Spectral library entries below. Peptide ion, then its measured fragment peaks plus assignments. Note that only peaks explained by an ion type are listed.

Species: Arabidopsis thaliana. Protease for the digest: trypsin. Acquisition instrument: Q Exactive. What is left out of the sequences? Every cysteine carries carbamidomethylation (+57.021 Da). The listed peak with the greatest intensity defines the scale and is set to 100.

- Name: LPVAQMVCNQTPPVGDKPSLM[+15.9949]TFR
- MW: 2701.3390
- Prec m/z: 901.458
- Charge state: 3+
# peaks
120.082 33 <imm(F)>;
169.135 26 <int(PV-CO)>;
175.120 34 <y1>;
183.150 24 <a2>;
197.130 22 <int(PV)>;
211.145 43 <b2>;
268.167 24 <int(PVA)>;
310.213 17 <b3>;
381.252 14 <b4>;
396.228 19 <int(PVAQ)>;
509.310 14 <b5>;
594.329 22 <int(PPVGDK)>;
626.335 16 <int(PVAQMV)>;
640.351 14 <b6>;
698.887 57 <y13-CH4SO++>;
730.887 100 <y13++>;
739.429 18 <b7>;
867.445 35 <y7>;
931.537 17 <y8-CH4SO>;
995.526 15 <y8>;
1167.586 17 <y10>;
1299.704 14 <y12-CH4SO>;
1363.705 17 <y12>;
1396.770 39 <y13-CH4SO>;
1460.767 47 <y13>
END
Confidence: 0.98